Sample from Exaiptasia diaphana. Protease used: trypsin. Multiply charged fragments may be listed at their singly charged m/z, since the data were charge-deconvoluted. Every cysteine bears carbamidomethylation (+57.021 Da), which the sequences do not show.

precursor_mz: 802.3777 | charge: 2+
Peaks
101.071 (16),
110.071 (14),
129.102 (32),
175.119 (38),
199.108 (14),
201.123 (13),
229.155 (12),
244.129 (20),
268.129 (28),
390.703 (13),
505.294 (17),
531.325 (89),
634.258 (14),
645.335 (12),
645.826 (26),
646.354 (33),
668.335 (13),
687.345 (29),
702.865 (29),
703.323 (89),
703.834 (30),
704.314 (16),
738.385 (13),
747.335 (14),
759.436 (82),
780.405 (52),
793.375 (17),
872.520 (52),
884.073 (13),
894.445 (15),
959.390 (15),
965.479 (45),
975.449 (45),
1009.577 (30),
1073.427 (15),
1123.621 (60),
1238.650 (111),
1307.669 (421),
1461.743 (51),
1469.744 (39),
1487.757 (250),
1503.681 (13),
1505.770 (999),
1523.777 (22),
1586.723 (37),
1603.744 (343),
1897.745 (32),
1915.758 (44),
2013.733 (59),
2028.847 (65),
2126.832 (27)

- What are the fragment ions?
  175.119	y1 +R
531.325	y5
646.354	y6 +D
759.436	y7 +L
872.520	y8 +L
1009.577	y9 +H
505.294	y9++
1123.621	y10 +N
1238.650	y11 +D
703.323	y12++ +S[Phospho]
199.108	b2 +TP
1073.427	b9
1307.669	y12-H3PO4
702.865	y13-H3PO4++
268.129	b3-H3PO4
634.258	b6-H3PO4
747.335	b7-H3PO4
975.449	b9-H3PO4
793.375	prec-H2O++
1603.744	prec
110.071	Imm-H

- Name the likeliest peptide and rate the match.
  TPS[Phospho]DNHLLDTGVVR (99%)

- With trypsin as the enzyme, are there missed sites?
  None present.